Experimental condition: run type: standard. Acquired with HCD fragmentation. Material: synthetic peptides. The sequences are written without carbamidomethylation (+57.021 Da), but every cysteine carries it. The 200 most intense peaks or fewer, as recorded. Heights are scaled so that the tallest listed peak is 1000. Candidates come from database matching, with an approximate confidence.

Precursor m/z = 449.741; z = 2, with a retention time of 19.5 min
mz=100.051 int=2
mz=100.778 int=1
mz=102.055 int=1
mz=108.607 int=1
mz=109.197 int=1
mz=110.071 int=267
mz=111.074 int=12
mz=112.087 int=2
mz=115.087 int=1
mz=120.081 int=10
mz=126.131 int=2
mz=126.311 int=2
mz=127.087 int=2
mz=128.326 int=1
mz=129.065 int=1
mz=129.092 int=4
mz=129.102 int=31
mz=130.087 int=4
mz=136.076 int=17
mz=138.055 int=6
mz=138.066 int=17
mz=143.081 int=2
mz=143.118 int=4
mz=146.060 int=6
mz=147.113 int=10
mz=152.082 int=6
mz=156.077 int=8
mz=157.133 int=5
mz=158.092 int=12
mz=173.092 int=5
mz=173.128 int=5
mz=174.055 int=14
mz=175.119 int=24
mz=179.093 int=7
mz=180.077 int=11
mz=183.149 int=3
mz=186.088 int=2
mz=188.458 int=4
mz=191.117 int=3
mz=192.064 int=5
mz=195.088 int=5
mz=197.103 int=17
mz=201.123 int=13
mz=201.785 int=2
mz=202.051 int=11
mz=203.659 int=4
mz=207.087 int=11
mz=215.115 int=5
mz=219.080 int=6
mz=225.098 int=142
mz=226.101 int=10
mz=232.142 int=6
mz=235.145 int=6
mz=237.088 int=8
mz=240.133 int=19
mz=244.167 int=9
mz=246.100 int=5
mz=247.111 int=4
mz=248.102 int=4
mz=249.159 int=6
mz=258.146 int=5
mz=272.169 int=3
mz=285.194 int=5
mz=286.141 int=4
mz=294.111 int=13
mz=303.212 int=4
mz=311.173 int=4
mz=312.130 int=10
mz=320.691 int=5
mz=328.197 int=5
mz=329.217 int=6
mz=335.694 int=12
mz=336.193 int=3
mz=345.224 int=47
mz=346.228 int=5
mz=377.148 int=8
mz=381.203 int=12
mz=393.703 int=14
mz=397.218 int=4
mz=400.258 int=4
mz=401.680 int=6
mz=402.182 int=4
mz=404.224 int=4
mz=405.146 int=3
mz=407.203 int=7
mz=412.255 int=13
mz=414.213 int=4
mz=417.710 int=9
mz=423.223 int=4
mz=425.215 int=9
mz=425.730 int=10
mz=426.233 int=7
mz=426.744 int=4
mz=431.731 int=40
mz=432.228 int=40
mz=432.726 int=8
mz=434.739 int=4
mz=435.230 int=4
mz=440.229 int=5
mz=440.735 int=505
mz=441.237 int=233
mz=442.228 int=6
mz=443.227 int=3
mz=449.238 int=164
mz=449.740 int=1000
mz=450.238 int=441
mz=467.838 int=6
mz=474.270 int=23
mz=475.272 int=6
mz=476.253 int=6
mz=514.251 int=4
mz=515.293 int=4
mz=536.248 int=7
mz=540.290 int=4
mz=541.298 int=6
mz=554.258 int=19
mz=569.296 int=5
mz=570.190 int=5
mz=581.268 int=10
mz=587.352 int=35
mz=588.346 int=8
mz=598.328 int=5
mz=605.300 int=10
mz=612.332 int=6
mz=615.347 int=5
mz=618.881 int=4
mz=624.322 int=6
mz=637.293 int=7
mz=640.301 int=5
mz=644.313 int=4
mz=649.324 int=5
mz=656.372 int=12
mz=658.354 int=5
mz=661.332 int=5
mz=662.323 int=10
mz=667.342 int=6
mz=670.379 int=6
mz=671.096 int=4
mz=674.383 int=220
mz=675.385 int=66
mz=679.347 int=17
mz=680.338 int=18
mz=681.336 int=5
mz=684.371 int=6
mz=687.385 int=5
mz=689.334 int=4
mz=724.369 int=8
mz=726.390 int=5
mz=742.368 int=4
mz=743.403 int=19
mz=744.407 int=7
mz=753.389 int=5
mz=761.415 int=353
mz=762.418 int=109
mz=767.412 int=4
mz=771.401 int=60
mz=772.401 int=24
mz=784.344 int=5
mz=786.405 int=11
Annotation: 102.06 = E immonium; 110.07 = H immonium; 111.07 = H immonium isotope; 112.09 = R-NH3 immonium; 158.09 = y1-NH3; 173.13 = int(SL-CO); 175.12 = y1; 197.10 = a2; 201.12 = int(SL); 207.09 = b2-H2O; 215.12 = y2-NH3; 225.10 = b2; 226.10 = b2 isotope; 232.14 = y2; 312.13 = b3; 328.20 = y3-NH3; 345.22 = y3; 346.23 = y3 isotope; 397.22 = a4; 407.20 = b4-H2O; 425.22 = b4; 440.74 = prec-H2O^2+; 441.24 = prec-H2O^2+ isotope; 449.74 = prec^2+; 450.24 = prec^2+ isotope; 474.27 = y4; 475.27 = y4 isotope; 536.25 = b5-H2O; 554.26 = b5; 587.35 = y5; 649.32 = b6-H2O; 656.37 = y6-H2O; 667.34 = b6; 674.38 = y6; 675.39 = y6 isotope; 724.37 = b7; 743.40 = y7-H2O; 744.41 = y7-H2O isotope; 761.42 = y7; 762.42 = y7 isotope
Assignment: HSSLELGR (near certain, 99%)
PTMs: none
Matched intensity: 78%
Bond coverage: 7 of 7
Precursor neutral mass: 897.467 Da